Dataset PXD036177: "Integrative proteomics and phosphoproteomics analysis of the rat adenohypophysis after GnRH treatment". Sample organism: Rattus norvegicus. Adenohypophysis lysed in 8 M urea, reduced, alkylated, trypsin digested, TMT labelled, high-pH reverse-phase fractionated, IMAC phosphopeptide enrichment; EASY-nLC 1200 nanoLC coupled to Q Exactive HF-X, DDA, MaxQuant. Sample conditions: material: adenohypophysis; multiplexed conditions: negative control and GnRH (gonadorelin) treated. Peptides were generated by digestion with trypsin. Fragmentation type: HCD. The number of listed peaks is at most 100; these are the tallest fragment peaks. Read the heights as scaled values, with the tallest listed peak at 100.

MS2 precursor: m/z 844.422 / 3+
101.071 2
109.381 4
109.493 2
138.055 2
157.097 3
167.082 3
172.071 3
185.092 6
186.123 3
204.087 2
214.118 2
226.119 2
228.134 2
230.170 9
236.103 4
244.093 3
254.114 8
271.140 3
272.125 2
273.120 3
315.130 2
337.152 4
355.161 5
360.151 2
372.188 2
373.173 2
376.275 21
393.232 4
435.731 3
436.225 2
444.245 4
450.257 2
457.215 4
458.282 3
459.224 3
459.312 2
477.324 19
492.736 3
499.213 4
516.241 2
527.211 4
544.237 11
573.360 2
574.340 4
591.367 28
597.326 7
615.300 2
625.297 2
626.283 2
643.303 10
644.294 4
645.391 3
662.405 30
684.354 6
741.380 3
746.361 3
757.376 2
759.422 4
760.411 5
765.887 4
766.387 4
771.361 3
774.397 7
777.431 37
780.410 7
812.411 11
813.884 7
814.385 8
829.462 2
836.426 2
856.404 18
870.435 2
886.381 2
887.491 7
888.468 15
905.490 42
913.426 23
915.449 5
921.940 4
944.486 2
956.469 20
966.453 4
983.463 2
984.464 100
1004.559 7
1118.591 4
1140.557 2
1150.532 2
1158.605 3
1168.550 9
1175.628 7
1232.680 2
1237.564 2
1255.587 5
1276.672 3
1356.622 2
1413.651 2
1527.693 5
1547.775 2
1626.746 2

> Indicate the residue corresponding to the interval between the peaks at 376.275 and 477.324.
For a gap of 101.049, the match is threonine (T), with residue mass 101.048.

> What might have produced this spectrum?
(tmt)-YGFSGDGAPSSTGNVQDANTK(tmt)
Posterior probability: 99%

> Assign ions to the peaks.
mz,ion
101.07,imm(Q)
157.10,internal PS-CO
167.08,internal PS-H2O
172.07,internal GN
185.09,internal PS
186.12,internal NV-CO
214.12,internal NV
226.12,internal GAP
228.13,internal VQ
230.17,intact tag
244.09,internal QD
254.11,internal PSS-H2O
271.14,internal GNV
272.13,internal PSS
273.12,internal TGN
315.13,internal QDA
360.15,internal STGN
372.19,internal TGNV
373.17,internal PSST
376.28,y1
393.23,b1
444.25,y6-H2O++
450.26,b2
459.31,y2-H2O
477.32,y2
544.24,internal PSSTGN
573.36,y3-H2O
574.34,y3-NH3
591.37,y3
597.33,b3
662.41,y4
684.35,b4
741.38,b5
759.42,y5-H2O
760.41,y5-NH3
765.89,y13-NH3++
766.39,y13-NH3++ iso1
774.40,y13++
777.43,y5
856.40,b6
888.47,y6-NH3
905.49,y6
913.43,b7
915.45,y17-H2O++
956.47,a8
966.45,b8-H2O
984.46,b8
1004.56,y7
1118.59,y8
1140.56,a10
1150.53,b10-H2O
1158.61,y9-NH3
1168.55,b10
1175.63,y9
1237.56,b11-H2O
1255.59,b11
1276.67,y10
1356.62,b12
1413.65,b13
1527.69,b14
1547.78,y13
1626.75,b15

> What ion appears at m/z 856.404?
m/z 856.404, ion b6, the first 6 residues (YGFSGD), charge 1+.

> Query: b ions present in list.
b1, b2, b3, b4, b5, b6, b7, b8, b10, b11, b12, b13, b14 and b15.

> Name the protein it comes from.
17S U2 SnRNP complex component HTATSF1 (Htatsf1, A6KSQ2), residues 75 to 95.